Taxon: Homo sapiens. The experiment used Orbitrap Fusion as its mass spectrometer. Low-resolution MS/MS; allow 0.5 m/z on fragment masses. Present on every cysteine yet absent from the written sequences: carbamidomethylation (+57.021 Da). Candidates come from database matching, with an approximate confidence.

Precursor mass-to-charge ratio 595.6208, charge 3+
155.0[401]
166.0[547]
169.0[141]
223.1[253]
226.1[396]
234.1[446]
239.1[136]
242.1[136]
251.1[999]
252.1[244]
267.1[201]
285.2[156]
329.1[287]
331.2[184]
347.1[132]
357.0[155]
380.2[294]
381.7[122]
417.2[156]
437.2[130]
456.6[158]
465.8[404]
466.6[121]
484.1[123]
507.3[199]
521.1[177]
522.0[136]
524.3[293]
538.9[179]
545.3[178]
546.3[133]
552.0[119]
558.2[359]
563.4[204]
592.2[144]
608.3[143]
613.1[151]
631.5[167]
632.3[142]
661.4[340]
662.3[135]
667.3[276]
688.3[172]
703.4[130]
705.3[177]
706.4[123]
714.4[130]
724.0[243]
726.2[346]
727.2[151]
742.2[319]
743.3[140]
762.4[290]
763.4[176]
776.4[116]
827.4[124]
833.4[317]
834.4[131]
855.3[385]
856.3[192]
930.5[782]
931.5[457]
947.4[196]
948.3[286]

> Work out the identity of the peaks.
155.0 y1, 226.1 y2, 524.3 y5, 661.4 y6, 331.2 y6^2, 762.4 y7, 381.7 y7^2, 833.4 y8, 417.2 y8^2, 930.5 y9, 465.8 y9^2, 703.4 y13^2, 558.2 y15^3, 251.1 b2, 380.2 b3, 437.2 b4, 726.2 b6, 855.3 b7, 631.5 b11^2, 688.3 b12^2, 724.0 b13^2, 507.3 y5-NH3, 223.1 a2, 662.3 y6 iso1, 727.2 b6 iso1, 763.4 y7 iso1, 834.4 y8 iso1, 856.3 b7 iso1, 931.5 y9 iso1

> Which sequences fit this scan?
IHEGCEEPATHNALAK(+8)
Estimated confidence: firm, 99%

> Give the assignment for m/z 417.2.
m/z 417.2 is y8^2: the last 8 residues (ATHNALAK), charge 2+.

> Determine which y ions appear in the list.
y1, y2, y5, y6, y7, y8, y9, y13 and y15.

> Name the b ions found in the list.
b2, b3, b4, b6, b7, b11, b12 and b13.